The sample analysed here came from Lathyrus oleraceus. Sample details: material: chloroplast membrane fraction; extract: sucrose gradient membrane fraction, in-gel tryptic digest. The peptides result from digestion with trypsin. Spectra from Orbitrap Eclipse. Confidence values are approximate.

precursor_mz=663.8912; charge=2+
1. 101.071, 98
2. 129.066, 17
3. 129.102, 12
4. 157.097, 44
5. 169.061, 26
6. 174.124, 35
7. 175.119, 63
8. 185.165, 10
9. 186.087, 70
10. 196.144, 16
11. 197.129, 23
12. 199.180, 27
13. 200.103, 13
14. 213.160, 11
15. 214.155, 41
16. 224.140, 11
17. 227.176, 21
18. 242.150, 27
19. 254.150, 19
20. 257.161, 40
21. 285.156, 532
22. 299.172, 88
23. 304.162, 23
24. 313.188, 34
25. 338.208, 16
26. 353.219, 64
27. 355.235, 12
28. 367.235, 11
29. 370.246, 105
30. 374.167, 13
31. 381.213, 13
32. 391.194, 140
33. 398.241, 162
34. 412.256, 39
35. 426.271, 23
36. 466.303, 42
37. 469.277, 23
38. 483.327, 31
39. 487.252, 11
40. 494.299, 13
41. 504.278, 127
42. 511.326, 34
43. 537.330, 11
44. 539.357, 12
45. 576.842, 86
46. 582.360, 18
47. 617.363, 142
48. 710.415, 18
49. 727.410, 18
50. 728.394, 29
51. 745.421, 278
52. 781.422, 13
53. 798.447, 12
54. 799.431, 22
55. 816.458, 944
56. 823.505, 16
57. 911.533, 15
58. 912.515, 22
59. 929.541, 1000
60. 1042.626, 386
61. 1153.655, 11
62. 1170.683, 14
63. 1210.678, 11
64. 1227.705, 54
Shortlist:
- VGQIIAQLLSER (almost certain, 99%)
Calculated monoisotopic mass: 1325.7667 Da
Precursor error: +0.9 ppm
Bond coverage: 11 of 11
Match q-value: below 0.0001
Order taken from the database: none
Explained peaks:
1. 101.071, 98 Imm-Q
2. 129.066, 17 ?
3. 129.102, 12 a2
4. 157.097, 44 b2
5. 169.061, 26 ?
6. 174.124, 35 ?
7. 175.119, 63 y1
8. 185.165, 10 ?
9. 186.087, 70 int GQ
10. 196.144, 16 ?
11. 197.129, 23 ?
12. 199.180, 27 int II-CO
13. 200.103, 13 int AQ
14. 213.160, 11 ?
15. 214.155, 41 int QI-CO
16. 224.140, 11 ?
17. 227.176, 21 int II
18. 242.150, 27 int QI
19. 254.150, 19 ?
20. 257.161, 40 a3
21. 285.156, 532 b3
22. 299.172, 88 int GQI
23. 304.162, 23 y2
24. 313.188, 34 int IAQ
25. 338.208, 16 ?
26. 353.219, 64 ?
27. 355.235, 12 int QII
28. 367.235, 11 ?
29. 370.246, 105 a4
30. 374.167, 13 y3-NH3
31. 381.213, 13 b4-NH3
32. 391.194, 140 y3
33. 398.241, 162 b4
34. 412.256, 39 int GQII
35. 426.271, 23 int QIIA
36. 466.303, 42 ?
37. 469.277, 23 ?
38. 483.327, 31 a5
39. 487.252, 11 y4-NH3
40. 494.299, 13 b5-NH3
41. 504.278, 127 y4
42. 511.326, 34 b5
43. 537.330, 11 ?
44. 539.357, 12 ?
45. 576.842, 86 y10-H2O++
46. 582.360, 18 b6
47. 617.363, 142 y5
48. 710.415, 18 b7
49. 727.410, 18 y6-H2O
50. 728.394, 29 y6-NH3
51. 745.421, 278 y6
52. 781.422, 13 ?
53. 798.447, 12 y7-H2O
54. 799.431, 22 y7-NH3
55. 816.458, 944 y7
56. 823.505, 16 b8
57. 911.533, 15 y8-H2O
58. 912.515, 22 y8-NH3
59. 929.541, 1000 y8
60. 1042.626, 386 y9
61. 1153.655, 11 y10-NH3
62. 1170.683, 14 y10
63. 1210.678, 11 y11-NH3
64. 1227.705, 54 y11